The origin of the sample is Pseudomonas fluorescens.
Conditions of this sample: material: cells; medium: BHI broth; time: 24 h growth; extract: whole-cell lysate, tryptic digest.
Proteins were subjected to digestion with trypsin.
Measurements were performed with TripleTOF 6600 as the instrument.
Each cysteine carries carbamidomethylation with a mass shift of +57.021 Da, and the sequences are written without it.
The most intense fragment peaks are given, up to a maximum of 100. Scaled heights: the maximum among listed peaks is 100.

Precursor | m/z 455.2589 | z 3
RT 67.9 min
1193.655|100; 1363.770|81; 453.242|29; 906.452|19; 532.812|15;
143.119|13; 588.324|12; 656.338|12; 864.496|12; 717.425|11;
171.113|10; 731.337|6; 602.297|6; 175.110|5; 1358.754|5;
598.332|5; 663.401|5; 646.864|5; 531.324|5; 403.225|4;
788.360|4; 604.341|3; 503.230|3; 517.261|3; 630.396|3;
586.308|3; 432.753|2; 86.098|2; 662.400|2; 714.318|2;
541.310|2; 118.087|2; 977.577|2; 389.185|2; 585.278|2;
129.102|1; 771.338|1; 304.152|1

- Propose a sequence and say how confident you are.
  AVESLFSVKVER - 99%

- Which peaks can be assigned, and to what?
  m/z 403.225: y3
m/z 531.324: y4
m/z 630.396: y5
m/z 717.425: y6
m/z 864.496: y7
m/z 432.753: y7++
m/z 977.577: y8
m/z 532.812: y9++
m/z 1193.655: y10
m/z 646.864: y11++
m/z 171.113: b2
m/z 588.324: y10-H2O++
m/z 143.119: a2
m/z 1363.770: precursor
m/z 86.098: L/I immonium

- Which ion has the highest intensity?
  The peak at m/z 1193.655 is the ion y10, which here means the last 10 residues (ESLFSVKVER), charge 1+.

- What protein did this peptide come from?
  Large ribosomal subunit protein uL23 (rplW, Q3K5Z0), residues 45 to 56.

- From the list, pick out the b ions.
  b2.